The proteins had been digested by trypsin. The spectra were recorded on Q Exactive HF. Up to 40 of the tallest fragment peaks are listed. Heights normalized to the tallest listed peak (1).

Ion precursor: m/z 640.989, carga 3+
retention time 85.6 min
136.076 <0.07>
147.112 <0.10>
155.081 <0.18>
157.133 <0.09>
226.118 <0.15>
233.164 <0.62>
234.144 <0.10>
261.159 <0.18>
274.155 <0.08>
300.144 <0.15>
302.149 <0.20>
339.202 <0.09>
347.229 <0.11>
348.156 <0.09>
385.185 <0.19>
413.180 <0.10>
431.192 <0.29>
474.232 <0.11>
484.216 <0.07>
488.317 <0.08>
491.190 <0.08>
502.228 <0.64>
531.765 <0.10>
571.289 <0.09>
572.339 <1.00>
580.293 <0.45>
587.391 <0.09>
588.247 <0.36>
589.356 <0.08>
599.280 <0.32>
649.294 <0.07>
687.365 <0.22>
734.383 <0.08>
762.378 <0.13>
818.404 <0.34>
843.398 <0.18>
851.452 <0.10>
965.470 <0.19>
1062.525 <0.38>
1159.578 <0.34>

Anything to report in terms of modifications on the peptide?
No, none.

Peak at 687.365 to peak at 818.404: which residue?
Gap 131.039: methionine (M), residue mass 131.040.

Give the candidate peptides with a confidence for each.
FLPGFEAPPFMDPQLSK
Estimated probability: 99%

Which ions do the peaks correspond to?
y1	147.112
PG internal	155.081
PQ internal	226.118
a2	233.164
y2	234.144
b2	261.159
PGF internal	302.149
PQL internal	339.202
y3	347.229
FEA internal	348.156
PGFE internal	431.192
y8-H2O²⁺	474.232
PGFEA internal	502.228
y9²⁺	531.765
y10-H2O²⁺	571.289
y5	572.339
y10²⁺	580.293
PPFMD internal	588.247
PGFEAP internal	599.280
y6	687.365
a7	734.383
b7	762.378
y7	818.404
y8	965.470
y9	1062.525
y10	1159.578

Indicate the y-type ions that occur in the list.
y1, y2, y3, y5, y6, y7, y8, y9 and y10.

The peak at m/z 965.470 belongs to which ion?
At m/z 965.470: y8, corresponding to the last 8 residues (FMDPQLSK), charge 1+.

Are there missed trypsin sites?
None.